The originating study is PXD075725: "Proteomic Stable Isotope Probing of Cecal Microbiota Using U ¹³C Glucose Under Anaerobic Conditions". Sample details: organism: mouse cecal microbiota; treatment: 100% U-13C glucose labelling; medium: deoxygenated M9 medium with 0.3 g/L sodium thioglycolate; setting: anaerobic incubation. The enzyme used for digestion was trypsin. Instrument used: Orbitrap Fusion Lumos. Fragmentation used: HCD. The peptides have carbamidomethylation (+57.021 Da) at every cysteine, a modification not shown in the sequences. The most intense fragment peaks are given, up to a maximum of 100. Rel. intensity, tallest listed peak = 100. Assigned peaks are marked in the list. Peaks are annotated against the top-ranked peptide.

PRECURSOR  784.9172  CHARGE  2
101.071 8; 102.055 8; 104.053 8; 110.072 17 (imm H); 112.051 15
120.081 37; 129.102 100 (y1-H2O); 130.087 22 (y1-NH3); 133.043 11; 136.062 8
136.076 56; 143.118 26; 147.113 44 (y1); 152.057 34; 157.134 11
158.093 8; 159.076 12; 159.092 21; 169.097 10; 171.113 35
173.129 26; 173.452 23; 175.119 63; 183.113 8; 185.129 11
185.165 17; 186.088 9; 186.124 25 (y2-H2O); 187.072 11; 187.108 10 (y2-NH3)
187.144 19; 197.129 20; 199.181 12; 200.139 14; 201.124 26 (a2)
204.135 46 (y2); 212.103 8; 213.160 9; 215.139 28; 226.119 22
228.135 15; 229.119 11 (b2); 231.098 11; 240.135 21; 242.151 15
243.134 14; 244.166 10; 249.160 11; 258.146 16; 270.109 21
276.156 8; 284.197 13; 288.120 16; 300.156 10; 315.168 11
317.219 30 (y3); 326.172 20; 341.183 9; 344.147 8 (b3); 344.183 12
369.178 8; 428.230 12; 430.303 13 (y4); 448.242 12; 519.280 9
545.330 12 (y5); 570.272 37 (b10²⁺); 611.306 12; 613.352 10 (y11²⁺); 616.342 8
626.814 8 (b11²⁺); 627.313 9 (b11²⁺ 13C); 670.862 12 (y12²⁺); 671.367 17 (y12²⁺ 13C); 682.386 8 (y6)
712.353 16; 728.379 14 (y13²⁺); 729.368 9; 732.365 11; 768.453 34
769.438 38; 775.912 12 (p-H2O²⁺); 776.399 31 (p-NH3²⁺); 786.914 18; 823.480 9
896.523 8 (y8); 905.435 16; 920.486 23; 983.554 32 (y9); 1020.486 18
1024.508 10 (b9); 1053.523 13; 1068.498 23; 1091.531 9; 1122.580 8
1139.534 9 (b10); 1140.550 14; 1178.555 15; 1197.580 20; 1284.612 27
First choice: LDDNKSITHDILGK (near certain, 99%)
Modifications: none
Theoretical neutral mass: 1567.8206 Da
Share of listed intensity explained: 32%
Bonds covered: 11 of 13
Observed mass: 1567.820 Da
Order taken from the database: N4-K5, I7-T8
Likely co-fragmented peptide: VAISGSGNVATYTAEK (2+, m/z 784.40): b2 171.113, y2 276.156, b3 284.197, y4 448.242, y5 611.306, y6 712.353, y10 1053.523, y11 1140.550, y12 1197.580, y13 1284.612